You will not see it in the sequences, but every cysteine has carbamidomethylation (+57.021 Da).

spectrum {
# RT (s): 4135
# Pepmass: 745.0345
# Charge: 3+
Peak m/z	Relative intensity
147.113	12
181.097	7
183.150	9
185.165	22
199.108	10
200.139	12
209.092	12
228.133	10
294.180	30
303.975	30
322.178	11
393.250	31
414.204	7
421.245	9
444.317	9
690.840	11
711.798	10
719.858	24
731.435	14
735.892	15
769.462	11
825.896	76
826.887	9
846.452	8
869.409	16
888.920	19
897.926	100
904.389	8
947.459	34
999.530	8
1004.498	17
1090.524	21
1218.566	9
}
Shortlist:
1) EPIVGSPDYGKDEDSAEALLK 99%
Mods: none; Elemental formula: C97H153N23O37; Explained intensity: 60%; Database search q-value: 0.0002; Precursor neutral mass: 2232.082 Da; Order not fixed by the main ion series: E1-I3, P7-D8, Y9-K11, D12-E13, S15-E17, A18-L20
Interpreted peaks: 147.113 is y1 | 444.317 is y4 | 731.435 is y7 | 846.452 is y8 | 1090.524 is y10 | 719.858 is y13 2+ | 825.896 is y15 2+ | 869.409 is y16 2+ | 897.926 is y17 2+ | 947.459 is y18 2+ | 888.920 is y17-H2O 2+ | 209.092 is b2-H2O | 322.178 is b3-H2O | 421.245 is b4-H2O | 199.108 is a2

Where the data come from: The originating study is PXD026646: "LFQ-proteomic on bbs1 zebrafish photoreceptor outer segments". The analysed material came from Danio rerio. Outer segments isolated from dissected retinae, sucrose gradient enrichment, iST kit digestion (trypsin), iRT spike-in; nanoLC C18 (M-Class) on Q Exactive HF-X, DDA top20 HCD, label-free quantification. Recorded for this sample: material: photoreceptor outer segments (retina); genotype: bbs1 knockout; time: adult, 5 months; extract: sucrose gradient enriched outer segments. Enzyme: trypsin. Ions fragmented via HCD.